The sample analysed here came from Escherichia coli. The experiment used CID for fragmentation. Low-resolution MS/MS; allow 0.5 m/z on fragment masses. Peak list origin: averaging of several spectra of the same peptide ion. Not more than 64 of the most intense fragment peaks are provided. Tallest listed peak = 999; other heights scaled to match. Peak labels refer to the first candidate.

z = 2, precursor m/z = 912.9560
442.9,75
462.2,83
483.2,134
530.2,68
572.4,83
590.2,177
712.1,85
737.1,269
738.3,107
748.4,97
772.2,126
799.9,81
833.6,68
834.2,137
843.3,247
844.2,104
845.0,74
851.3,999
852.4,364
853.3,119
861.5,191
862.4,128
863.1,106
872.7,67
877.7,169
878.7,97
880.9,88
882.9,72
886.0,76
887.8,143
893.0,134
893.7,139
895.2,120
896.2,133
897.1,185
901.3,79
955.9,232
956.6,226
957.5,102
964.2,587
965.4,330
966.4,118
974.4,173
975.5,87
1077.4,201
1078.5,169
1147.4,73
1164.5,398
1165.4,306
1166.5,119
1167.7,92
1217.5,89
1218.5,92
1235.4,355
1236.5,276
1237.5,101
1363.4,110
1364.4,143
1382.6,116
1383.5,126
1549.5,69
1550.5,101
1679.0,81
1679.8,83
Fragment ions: 462.2 is y4, 737.1 is y6 +M(+15.99)Q, 851.3 is y7 +N, 964.2 is y8 +L, 1077.4 is y9 +L, 1164.5 is y10 +S, 1235.4 is y11 +A, 1382.6 is y12 +F, 442.9 is b4, 861.5 is b8, 974.4 is b9 +L, 1363.4 is b12 +NM(+15.99)Q, 1549.5 is b14 +GE, 834.2 is y7-NH3, 530.2 is y9-H2O 2+, 1147.4 is y10-NH3, 843.3 is b8-H2O, 590.2 is y5 or b5, 748.4 is b7 or y13 2+, 1217.5 is b11-H2O or y11-H2O, 1218.5 is b11-NH3 or y11-NH3, 844.2 is b8-H2O M+1, 852.4 is y7 M+1, 862.4 is b8 M+1, 975.5 is b9 M+1, 1078.5 is y9 M+1, 1165.4 is y10 M+1, 1236.5 is y11 M+1, 1383.5 is y12 M+1
Sequence: LSELFASLLNM(+15.99)QGEEK
P(correct): 99%
Next best: none found
Modifications: oxidation on M11
Bonds covered: 9 of 15
Protein's organism: Escherichia coli